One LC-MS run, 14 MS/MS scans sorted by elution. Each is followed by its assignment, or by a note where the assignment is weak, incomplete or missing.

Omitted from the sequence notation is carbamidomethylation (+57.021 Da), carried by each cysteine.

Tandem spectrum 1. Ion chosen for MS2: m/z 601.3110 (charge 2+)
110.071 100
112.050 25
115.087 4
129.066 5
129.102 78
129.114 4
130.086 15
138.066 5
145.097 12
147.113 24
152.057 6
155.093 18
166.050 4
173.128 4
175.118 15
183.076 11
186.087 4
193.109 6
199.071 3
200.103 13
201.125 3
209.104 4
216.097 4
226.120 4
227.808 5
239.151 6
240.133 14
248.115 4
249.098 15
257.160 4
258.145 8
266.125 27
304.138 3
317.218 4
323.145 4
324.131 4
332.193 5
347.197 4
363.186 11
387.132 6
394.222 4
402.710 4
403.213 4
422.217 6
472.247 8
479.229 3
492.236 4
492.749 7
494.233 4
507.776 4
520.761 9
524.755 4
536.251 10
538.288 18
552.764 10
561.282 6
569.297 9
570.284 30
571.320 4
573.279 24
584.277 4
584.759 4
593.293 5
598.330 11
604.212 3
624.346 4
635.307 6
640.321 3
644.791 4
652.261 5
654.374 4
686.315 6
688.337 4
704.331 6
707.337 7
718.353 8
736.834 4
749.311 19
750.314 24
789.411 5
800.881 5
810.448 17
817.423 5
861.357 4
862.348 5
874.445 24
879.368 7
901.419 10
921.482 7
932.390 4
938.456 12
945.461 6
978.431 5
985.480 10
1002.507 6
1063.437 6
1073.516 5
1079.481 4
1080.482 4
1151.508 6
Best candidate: no reliable match

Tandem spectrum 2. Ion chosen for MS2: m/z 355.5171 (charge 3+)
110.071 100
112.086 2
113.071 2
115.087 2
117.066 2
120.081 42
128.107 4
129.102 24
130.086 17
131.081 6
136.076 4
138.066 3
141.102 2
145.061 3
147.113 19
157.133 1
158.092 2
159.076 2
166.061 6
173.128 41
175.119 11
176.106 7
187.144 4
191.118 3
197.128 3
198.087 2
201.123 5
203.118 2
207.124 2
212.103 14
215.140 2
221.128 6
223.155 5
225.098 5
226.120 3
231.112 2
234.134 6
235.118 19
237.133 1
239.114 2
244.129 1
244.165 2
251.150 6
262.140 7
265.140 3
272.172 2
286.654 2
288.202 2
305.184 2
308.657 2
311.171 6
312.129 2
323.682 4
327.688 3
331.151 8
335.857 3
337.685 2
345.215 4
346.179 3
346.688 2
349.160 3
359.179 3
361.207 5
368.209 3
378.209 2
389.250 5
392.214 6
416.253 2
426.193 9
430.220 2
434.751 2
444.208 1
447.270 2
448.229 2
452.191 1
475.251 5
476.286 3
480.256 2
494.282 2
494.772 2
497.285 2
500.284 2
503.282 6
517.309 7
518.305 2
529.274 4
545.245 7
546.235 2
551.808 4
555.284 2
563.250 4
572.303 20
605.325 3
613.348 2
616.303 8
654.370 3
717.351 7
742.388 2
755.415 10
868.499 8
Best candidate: SIFTSHSSAK
Probability: 0.99
Calculated mass: 1063.5298 Da
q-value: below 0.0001
From protein: Replication termination factor 2 (Rtf2, Q99K95)
Peak assignments: 147.113 is y1 +K; 305.184 is y3 +SA; 392.214 is y4 +S; 529.274 is y5 +H; 265.140 is y5++; 616.303 is y6 +S; 308.657 is y6++; 717.351 is y7 +T; 359.179 is y7++; 201.123 is b2 +SI; 129.102 is y1-H2O; 130.086 is y1-NH3; 480.256 is y9-H2O++; 173.128 is a2; 225.098 is internal SH; 312.129 is internal SHS; 110.071 is Imm-H; 120.081 is Imm-F
Probable co-eluting peptide: TGSAPHLTHQTLR (4+, m/z 355.44): 159.076 is b2; 175.119 is y1; 288.202 is y2; 389.250 is y3; 517.309 is y4; 654.370 is y5; 755.415 is y6; 868.499 is y7

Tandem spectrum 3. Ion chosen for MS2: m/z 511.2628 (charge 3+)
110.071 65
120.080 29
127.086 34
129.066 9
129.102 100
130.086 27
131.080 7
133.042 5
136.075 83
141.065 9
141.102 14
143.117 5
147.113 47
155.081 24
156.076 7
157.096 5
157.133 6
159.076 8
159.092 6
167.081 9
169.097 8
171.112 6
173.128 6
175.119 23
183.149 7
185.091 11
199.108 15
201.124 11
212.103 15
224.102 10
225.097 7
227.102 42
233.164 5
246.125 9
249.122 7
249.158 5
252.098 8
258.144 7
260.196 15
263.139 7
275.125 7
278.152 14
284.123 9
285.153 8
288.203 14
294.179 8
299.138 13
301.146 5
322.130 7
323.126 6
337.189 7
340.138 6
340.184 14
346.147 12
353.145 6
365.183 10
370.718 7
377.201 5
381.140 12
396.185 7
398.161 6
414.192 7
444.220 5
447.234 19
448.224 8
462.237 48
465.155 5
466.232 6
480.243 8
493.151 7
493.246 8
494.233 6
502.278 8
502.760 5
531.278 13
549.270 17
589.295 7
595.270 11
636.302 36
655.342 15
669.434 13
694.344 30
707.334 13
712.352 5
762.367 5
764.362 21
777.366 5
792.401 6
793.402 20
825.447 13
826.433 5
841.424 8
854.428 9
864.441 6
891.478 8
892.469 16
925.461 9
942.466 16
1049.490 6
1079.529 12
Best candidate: GPSLKGDLGASSPSMK
Probability: 0.99
Calculated mass: 1530.7712 Da
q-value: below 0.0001
From protein: AHNAK nucleoprotein (Ahnak, E9Q616)
Peak assignments: 147.113 is y1 +K; 278.152 is y2 +M; 365.183 is y3 +S; 462.237 is y4 +P; 549.270 is y5 +S; 636.302 is y6 +S; 707.334 is y7 +A; 764.362 is y8 +G; 1049.490 is y11 +GDL; 589.295 is y12++ +K; 155.081 is b2 +GP; 655.342 is b7; 825.447 is b9 +LG; 129.102 is y1-H2O; 130.086 is y1-NH3; 224.102 is b3-H2O; 337.189 is b4-H2O; 127.086 is a2

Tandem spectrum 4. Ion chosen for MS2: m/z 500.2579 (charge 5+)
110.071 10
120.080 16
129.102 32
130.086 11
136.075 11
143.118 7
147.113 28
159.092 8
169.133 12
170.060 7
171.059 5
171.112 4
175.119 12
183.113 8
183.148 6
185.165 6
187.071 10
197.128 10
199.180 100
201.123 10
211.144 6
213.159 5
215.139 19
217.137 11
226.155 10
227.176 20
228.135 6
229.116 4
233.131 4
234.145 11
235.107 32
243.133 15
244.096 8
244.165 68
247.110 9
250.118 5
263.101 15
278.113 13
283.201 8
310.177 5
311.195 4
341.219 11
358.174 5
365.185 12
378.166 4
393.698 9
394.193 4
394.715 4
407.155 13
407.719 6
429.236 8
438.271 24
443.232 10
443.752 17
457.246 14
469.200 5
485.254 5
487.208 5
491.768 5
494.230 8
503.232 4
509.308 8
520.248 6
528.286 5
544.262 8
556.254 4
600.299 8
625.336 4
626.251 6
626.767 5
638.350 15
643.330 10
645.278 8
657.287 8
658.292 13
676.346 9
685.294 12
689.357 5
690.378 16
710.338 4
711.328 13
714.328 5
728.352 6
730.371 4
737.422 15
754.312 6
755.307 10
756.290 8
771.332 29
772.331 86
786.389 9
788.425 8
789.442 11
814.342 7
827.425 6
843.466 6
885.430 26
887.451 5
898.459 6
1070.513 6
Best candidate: IEPHHTAVLGEGDAVQLENKDPK
Probability: 0.90
Calculated mass: 2496.2609 Da
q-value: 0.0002
From protein: Pirin (Pir, Q9D711)
Peak assignments: 147.113 is y1 +K; 244.165 is y2 +P; 730.371 is y6; 243.133 is b2 +IE; 786.389 is b7; 393.698 is b7++; 443.232 is b8++ +V; 528.286 is b10++ +LG; 129.102 is y1-H2O; 130.086 is y1-NH3; 226.155 is y2-H2O; 215.139 is a2; 110.071 is Imm-H
Probable co-eluting peptide: LINYEMSK (2+, m/z 499.25): 227.176 is b2; 234.145 is y2; 341.219 is b3; 365.185 is y3; 494.230 is y4; 657.287 is y5; 771.332 is y6

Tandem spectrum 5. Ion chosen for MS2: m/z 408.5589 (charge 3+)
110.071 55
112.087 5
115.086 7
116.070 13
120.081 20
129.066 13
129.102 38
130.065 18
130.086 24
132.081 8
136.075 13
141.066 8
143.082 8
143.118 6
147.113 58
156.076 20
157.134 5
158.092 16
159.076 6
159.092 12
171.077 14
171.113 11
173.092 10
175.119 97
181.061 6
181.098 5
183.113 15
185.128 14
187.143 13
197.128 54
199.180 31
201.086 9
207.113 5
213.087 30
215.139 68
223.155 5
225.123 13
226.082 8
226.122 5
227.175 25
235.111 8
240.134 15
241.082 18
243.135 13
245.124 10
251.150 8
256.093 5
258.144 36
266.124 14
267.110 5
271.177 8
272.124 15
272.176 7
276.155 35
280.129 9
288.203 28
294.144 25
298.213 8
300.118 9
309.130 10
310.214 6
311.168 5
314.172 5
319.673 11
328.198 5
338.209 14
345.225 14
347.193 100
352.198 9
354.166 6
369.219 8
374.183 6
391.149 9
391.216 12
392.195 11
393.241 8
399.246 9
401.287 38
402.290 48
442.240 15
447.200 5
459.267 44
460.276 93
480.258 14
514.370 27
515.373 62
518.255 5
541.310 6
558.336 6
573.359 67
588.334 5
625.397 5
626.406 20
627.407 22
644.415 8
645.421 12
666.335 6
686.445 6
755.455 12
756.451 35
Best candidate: TLHQWVNGIR
Probability: 0.99
Calculated mass: 1222.6571 Da
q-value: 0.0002
From protein: Ras association (RalGDS/AF-6) and pleckstrin homology domains 1 (Raph1, F2Z3U3)
Peak assignments: 175.119 is y1 +R; 288.203 is y2 +I; 345.225 is y3 +G; 459.267 is y4 +N; 558.336 is y5 +V; 215.139 is b2 +TL; 352.198 is b3 +H; 480.258 is b4 +Q; 666.335 is b5 +W; 158.092 is y1-NH3; 271.177 is y2-NH3; 328.198 is y3-NH3; 442.240 is y4-NH3; 541.310 is y5-NH3; 197.128 is b2-H2O; 187.143 is a2; 110.071 is Imm-H; 112.087 is Imm-R-NH3; 159.092 is Imm-W

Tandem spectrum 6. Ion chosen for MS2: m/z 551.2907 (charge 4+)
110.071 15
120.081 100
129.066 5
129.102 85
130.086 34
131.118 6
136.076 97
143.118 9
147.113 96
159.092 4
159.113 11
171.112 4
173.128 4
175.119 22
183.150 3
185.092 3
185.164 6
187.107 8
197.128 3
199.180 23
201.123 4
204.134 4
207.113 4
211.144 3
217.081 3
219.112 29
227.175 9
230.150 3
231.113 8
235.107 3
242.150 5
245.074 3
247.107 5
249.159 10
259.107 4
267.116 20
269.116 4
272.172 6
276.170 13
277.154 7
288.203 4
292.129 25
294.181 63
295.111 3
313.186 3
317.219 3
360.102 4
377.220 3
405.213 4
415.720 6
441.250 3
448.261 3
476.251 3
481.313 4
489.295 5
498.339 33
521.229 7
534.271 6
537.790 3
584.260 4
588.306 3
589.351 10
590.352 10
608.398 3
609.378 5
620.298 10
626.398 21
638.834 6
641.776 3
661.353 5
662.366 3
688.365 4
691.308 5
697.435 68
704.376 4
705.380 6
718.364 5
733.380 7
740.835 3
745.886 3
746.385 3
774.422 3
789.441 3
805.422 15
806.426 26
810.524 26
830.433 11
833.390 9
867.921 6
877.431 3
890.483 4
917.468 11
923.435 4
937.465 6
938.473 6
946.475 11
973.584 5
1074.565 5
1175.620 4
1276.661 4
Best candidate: IILQDEDVTTKIDNDWKR
Probability: 0.90
Calculated mass: 2201.1328 Da
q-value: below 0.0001
From protein: Plexin-A1 (Plxna1, P70206)
Peak assignments: 175.119 is y1 +R; 489.295 is y3 +WK; 718.364 is y5 +ND; 833.390 is y6 +D; 946.475 is y7 +I; 1074.565 is y8 +K; 537.790 is y8++; 1175.620 is y9 +T; 588.306 is y9++; 1276.661 is y10 +T; 638.834 is y10++; 688.365 is y11++ +V; 745.886 is y12++ +D; 867.921 is y14++ +DE; 227.175 is b2 +II; 923.435 is y15-NH3++; 199.180 is a2; 159.092 is Imm-W; 746.385 is y12++ iso1

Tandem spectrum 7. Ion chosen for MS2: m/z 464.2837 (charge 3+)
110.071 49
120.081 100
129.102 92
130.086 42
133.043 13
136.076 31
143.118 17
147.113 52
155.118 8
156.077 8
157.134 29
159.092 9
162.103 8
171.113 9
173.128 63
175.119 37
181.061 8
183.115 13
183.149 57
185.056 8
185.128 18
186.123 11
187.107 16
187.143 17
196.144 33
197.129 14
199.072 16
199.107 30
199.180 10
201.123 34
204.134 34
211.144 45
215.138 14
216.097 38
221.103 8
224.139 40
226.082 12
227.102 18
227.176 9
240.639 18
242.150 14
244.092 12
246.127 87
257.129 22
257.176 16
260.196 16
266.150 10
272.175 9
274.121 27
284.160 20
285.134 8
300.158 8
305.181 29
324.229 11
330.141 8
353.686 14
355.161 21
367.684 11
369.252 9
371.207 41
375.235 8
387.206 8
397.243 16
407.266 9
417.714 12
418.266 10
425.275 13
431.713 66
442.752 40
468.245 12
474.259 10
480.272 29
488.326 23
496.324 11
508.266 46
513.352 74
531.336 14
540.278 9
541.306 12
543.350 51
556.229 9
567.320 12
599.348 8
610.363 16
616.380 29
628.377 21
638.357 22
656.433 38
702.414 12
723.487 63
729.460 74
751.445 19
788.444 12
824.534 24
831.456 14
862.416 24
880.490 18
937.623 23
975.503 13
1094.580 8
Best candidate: NEPLLTPIPLKR
Probability: 0.90
Calculated mass: 1389.8344 Da
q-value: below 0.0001
From protein: DNA polymerase alpha catalytic subunit (Pola1, P33609)
Peak assignments: 175.119 is y1 +R; 513.352 is y4 +PLK; 257.176 is y4++; 723.487 is y6 +PI; 824.534 is y7 +T; 937.623 is y8 +L; 244.092 is b2 +NE; 567.320 is b5 +PLL; 496.324 is y4-NH3; 226.082 is b2-H2O; 216.097 is a2

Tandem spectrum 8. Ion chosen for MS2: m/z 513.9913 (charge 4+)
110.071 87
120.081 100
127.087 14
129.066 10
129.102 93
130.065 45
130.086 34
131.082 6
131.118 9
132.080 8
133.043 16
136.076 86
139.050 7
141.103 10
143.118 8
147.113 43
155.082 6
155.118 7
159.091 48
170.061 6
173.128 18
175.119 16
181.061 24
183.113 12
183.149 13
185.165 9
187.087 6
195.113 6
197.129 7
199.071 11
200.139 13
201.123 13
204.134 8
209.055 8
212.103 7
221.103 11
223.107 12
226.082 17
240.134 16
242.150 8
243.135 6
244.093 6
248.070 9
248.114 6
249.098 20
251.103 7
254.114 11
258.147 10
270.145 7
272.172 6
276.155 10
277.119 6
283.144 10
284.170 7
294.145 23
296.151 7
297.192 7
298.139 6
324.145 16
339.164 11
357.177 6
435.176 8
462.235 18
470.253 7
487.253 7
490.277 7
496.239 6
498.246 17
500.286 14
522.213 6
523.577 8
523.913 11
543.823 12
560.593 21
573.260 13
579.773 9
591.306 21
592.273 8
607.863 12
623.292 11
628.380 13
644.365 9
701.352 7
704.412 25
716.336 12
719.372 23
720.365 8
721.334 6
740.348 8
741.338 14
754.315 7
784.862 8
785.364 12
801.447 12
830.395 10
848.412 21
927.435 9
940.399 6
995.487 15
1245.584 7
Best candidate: ENLQHWSYFEKEWEK
Probability: 0.99
Calculated mass: 2051.9377 Da
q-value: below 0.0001
From protein: ADP-ribosylhydrolase ARH1 (Adprh, P54923)
Peak assignments: 147.113 is y1 +K; 276.155 is y2 +E; 462.235 is y3 +W; 719.372 is y5 +KE; 848.412 is y6 +E; 995.487 is y7 +F; 498.246 is y7++; 579.773 is y8++ +Y; 1245.584 is y9 +S; 623.292 is y9++; 716.336 is y10++ +W; 784.862 is y11++ +H; 523.577 is y11+++; 244.093 is b2 +EN; 357.177 is b3 +L; 129.102 is y1-H2O; 130.086 is y1-NH3; 258.147 is y2-H2O; 223.107 is y3-NH3++; 226.082 is b2-H2O; 339.164 is b3-H2O; 242.150 is internal LQ; 251.103 is internal SY; 277.119 is internal FE; 296.151 is internal HW-CO; 324.145 is internal HW; 110.071 is Imm-H; 120.081 is Imm-F; 136.076 is Imm-Y; 159.091 is Imm-W; 523.913 is y11+++ iso1; 785.364 is y11++ iso1

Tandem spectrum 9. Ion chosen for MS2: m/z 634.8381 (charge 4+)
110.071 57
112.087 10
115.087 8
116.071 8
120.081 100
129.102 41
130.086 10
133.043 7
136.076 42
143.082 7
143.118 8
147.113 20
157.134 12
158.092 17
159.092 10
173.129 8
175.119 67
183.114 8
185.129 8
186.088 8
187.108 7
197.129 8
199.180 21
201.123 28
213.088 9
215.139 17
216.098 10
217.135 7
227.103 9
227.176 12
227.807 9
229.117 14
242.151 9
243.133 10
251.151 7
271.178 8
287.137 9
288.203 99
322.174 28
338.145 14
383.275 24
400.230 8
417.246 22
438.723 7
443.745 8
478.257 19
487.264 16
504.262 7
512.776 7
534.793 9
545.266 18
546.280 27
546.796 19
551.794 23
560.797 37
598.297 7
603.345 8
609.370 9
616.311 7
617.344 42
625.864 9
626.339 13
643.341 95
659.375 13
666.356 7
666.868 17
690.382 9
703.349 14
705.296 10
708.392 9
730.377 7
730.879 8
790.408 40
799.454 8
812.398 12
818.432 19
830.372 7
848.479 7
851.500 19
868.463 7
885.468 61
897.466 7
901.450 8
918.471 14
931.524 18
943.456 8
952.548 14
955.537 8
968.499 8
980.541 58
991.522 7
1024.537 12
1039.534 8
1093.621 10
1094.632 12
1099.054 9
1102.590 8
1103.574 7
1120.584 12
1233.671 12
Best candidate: LLHQHGISSFLVTNAQFPEEIR
Probability: 0.99
Calculated mass: 2535.3234 Da
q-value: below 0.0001
From protein: S-adenosyl-L-methionine-dependent tRNA 4-demethylwyosine synthase TYW1 (Tyw1, Q8BJM7)
Peak assignments: 175.119 is y1 +R; 288.203 is y2 +I; 417.246 is y3 +E; 546.280 is y4 +E; 643.341 is y5 +P; 322.174 is y5++; 790.408 is y6 +F; 918.471 is y7 +Q; 227.176 is b2 +LL; 799.454 is b7; 400.230 is b7++; 443.745 is b8++ +S; 487.264 is b9++ +S; 1120.584 is b10 +F; 560.797 is b10++; 1233.671 is b11 +L; 617.344 is b11++; 666.868 is b12++ +V; 158.092 is y1-NH3; 271.178 is y2-NH3; 901.450 is y7-NH3; 478.257 is b9-H2O++; 1102.590 is b10-H2O; 1103.574 is b10-NH3; 551.794 is b10-H2O++; 708.392 is b13-H2O++; 199.180 is a2; 173.129 is internal IS-CO; 183.114 is internal IS-H2O; 186.088 is internal NA; 201.123 is internal IS; 215.139 is internal EI-CO; 216.098 is internal TN; 227.103 is internal PE; 243.133 is internal EI; 251.151 is internal LH; 287.137 is internal TNA; 110.071 is Imm-H; 112.087 is Imm-R-NH3; 120.081 is Imm-F

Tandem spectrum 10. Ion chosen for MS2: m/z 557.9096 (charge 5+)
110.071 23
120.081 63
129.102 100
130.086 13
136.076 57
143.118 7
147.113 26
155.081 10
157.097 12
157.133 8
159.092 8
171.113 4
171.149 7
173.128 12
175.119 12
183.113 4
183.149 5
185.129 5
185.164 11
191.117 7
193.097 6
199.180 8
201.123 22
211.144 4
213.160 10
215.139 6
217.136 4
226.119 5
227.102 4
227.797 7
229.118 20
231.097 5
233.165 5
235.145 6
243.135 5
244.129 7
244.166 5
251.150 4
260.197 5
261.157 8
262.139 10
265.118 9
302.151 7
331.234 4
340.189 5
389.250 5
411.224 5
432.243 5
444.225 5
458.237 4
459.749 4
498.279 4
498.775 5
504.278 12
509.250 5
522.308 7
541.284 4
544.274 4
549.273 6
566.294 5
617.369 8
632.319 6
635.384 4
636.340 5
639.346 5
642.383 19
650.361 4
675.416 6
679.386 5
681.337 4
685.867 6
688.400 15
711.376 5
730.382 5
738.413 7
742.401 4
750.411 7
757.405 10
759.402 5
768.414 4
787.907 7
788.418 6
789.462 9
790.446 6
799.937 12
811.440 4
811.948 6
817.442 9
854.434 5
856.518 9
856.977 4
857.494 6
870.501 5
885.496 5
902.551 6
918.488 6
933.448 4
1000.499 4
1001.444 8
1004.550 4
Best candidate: GVVEVTHDLQKHLAGLGLTEAIDKNK
Probability: 0.90
Calculated mass: 2784.5134 Da
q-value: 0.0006
From protein: Serpin H1 (Serpinh1, P19324)
Peak assignments: 147.113 is y1 +K; 261.157 is y2 +N; 389.250 is y3 +K; 504.278 is y4 +D; 688.400 is y6 +AI; 817.442 is y7 +E; 918.488 is y8 +T; 459.749 is y8++; 790.446 is y15++; 157.097 is b2 +GV; 130.086 is y1-NH3; 244.129 is y2-NH3; 129.102 is a2; 110.071 is Imm-H

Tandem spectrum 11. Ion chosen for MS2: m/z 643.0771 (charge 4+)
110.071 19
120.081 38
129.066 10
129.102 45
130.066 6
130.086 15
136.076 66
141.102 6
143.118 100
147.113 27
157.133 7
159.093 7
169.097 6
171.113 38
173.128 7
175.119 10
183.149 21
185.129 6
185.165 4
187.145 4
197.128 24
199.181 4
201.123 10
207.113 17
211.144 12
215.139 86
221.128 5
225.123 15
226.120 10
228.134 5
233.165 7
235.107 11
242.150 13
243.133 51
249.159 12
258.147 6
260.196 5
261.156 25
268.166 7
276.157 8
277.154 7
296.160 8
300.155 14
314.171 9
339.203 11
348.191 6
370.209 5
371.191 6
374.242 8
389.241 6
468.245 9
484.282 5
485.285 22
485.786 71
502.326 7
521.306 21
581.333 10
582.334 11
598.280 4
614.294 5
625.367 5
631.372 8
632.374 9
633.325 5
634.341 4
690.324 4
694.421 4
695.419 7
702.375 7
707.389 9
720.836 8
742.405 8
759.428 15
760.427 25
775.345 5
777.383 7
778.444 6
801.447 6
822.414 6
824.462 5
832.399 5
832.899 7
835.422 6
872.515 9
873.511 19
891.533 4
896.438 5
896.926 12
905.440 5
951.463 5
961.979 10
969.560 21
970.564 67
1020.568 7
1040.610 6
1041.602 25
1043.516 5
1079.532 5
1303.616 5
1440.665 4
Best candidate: GIELAYLQQLHSQHEDWFINK
Probability: 0.99
Calculated mass: 2568.2761 Da
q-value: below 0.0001
From protein: Deoxyguanosine kinase, mitochondrial (Dguok, Q9QX60)
Peak assignments: 147.113 is y1 +K; 261.156 is y2 +N; 374.242 is y3 +I; 521.306 is y4 +F; 707.389 is y5 +W; 822.414 is y6 +D; 951.463 is y7 +E; 1303.616 is y10 +SQH; 1440.665 is y11 +H; 720.836 is y11++; 777.383 is y12++ +L; 905.440 is y14++ +QQ; 961.979 is y15++ +L; 1043.516 is y16++ +Y; 171.113 is b2 +GI; 300.155 is b3 +E; 484.282 is b5 +LA; 760.427 is b7 +YL; 129.102 is y1-H2O; 130.086 is y1-NH3; 832.399 is y13-H2O++; 832.899 is y13-NH3++; 896.438 is y14-H2O++; 896.926 is y14-NH3++; 742.405 is b7-H2O; 143.118 is a2; 348.191 is internal LAY; 370.209 is internal LQQ; 110.071 is Imm-H; 120.081 is Imm-F; 136.076 is Imm-Y; 159.093 is Imm-W
Probable co-eluting peptide: ELAPLQELIEK (2+, m/z 641.87): 243.133 is b2; 276.157 is y2; 314.171 is b3; 389.241 is y3; 502.326 is y4; 759.428 is y6; 872.515 is y7; 969.560 is y8

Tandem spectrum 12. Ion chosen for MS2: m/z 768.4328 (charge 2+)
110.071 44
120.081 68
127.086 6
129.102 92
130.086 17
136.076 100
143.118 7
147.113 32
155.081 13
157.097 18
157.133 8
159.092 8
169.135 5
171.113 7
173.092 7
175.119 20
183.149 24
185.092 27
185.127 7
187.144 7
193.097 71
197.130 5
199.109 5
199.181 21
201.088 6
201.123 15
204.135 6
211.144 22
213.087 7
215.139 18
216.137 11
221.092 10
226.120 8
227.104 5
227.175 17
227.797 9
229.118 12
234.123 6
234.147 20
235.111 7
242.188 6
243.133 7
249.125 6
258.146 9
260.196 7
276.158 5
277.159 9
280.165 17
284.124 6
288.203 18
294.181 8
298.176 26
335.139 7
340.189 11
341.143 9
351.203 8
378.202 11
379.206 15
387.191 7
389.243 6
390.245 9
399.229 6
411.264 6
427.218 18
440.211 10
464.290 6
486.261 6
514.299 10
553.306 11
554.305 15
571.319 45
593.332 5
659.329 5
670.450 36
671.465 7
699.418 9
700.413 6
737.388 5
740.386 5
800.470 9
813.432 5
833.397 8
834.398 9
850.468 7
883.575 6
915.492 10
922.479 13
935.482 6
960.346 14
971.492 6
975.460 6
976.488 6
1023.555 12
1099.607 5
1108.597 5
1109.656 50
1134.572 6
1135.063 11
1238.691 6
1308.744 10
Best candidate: SPLEPENVPSLLLK
Probability: 0.99
Calculated mass: 1534.8607 Da
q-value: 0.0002
From protein: Terminal uridylyltransferase 4 (Tut4, B2RX14)
Peak assignments: 147.113 is y1 +K; 260.196 is y2 +L; 670.450 is y6; 1109.656 is y10; 1238.691 is y11 +E; 185.092 is b2 +SP; 298.176 is b3 +L; 427.218 is b4 +E; 129.102 is y1-H2O; 130.086 is y1-NH3; 242.188 is y2-H2O; 280.165 is b3-H2O; 157.097 is a2

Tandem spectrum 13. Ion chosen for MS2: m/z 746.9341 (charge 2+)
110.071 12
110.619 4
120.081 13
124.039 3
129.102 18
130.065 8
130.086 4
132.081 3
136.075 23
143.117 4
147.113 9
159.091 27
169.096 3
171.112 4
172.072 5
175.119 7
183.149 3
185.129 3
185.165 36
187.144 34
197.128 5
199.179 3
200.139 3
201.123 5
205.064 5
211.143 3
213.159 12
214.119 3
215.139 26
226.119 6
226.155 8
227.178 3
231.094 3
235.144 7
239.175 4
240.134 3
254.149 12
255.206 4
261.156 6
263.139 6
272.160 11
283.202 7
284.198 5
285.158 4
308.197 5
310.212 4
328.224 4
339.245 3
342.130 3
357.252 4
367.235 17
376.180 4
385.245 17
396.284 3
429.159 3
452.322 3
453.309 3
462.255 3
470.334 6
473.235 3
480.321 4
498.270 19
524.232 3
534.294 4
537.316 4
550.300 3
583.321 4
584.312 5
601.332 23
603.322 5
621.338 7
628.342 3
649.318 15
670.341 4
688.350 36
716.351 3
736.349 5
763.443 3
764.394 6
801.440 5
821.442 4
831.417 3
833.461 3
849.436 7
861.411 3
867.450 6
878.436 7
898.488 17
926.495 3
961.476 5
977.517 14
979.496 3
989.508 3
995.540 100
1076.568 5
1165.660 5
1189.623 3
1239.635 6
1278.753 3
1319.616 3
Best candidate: TLLGLPPLPEDSIK
Probability: 0.99
Calculated mass: 1491.8548 Da
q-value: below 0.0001
From protein: Striatin-interacting protein 1 (Strip1, Q8C079)
Peak assignments: 147.113 is y1 +K; 462.255 is y4 +DSI; 688.350 is y6 +PE; 801.440 is y7 +L; 898.488 is y8 +P; 995.540 is y9 +P; 498.270 is y9++; 583.321 is y11++ +GL; 215.139 is b2 +TL; 328.224 is b3 +L; 385.245 is b4 +G; 129.102 is y1-H2O; 130.086 is y1-NH3; 670.341 is y6-H2O; 197.128 is b2-H2O; 310.212 is b3-H2O; 367.235 is b4-H2O; 480.321 is b5-H2O; 187.144 is a2; 357.252 is a4; 143.117 is internal LG-CO; 171.112 is internal LG; 183.149 is internal LP-CO; 201.123 is internal SI; 211.143 is internal LP; 284.198 is internal LLG; 308.197 is internal LPP; 342.130 is internal PED; 429.159 is internal PEDS; 534.294 is internal PPLPE; 649.318 is internal PPLPED
Probable co-eluting peptide: LVEGILHAPDAGWGNLVYVVNYPKDNK (4+, m/z 746.14): 213.159 is b2; 261.156 is y2; 376.180 is y3; 601.332 is y5; 764.394 is y6; 878.436 is y7; 1076.568 is y9; 1239.635 is y10

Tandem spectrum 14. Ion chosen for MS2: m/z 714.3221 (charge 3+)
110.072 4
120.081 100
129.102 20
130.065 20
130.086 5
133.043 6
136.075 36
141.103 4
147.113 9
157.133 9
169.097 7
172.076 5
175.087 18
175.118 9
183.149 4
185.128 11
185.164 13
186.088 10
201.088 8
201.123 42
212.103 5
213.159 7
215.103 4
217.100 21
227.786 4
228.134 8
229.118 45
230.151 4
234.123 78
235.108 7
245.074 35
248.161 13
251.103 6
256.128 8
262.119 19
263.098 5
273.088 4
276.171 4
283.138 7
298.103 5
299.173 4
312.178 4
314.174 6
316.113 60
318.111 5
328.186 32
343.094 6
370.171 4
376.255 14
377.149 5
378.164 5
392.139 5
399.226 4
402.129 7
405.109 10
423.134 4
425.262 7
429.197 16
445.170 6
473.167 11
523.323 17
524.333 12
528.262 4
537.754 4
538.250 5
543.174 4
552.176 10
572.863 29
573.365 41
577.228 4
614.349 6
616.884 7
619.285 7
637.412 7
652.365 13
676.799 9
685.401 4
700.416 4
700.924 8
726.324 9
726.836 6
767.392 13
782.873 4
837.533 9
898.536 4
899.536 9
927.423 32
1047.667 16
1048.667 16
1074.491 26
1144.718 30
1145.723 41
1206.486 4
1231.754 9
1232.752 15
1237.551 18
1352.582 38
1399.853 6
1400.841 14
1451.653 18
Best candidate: NFDEALVDYFCDEFKTK
Probability: 0.99
Calculated mass: 2139.9459 Da
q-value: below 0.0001
From protein: Heat shock 70 kDa protein 4L (Hspa4l, P48722)
Peak assignments: 147.113 is y1 +K; 248.161 is y2 +T; 376.255 is y3 +K; 523.323 is y4 +F; 652.365 is y5 +E; 767.392 is y6 +D; 927.423 is y7 +C; 1074.491 is y8 +F; 537.754 is y8++; 1237.551 is y9 +Y; 619.285 is y9++; 1352.582 is y10 +D; 676.799 is y10++; 1451.653 is y11 +V; 726.324 is y11++; 782.873 is y12++ +L; 262.119 is b2 +NF; 377.149 is b3 +D; 577.228 is b5 +EA; 129.102 is y1-H2O; 130.086 is y1-NH3; 230.151 is y2-H2O; 234.123 is a2; 298.103 is internal DEA-H2O; 314.174 is internal EAL; 316.113 is internal DEA; 378.164 is internal VDY; 399.226 is internal ALVD; 405.109 is internal CDE; 423.134 is internal FCD; 429.197 is internal DEAL; 552.176 is internal FCDE; 120.081 is Imm-F; 133.043 is Imm-C(cam); 136.075 is Imm-Y; 538.250 is y8++ iso1
Probable co-eluting peptide: DIVINANPASPPLSLLVLHR (3+, m/z 713.75): 175.118 is y1; 229.118 is b2; 312.178 is y2; 328.186 is b3; 425.262 is y3; 524.333 is y4; 637.412 is y5; 837.533 is y7; 1047.667 is y9; 1144.718 is y10; 1231.754 is y11

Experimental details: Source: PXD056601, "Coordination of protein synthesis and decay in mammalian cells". Source species: Mus musculus. Proteins were proteolysed with trypsin. Recorded with HCD fragmentation (instrument: Orbitrap Exploris 480).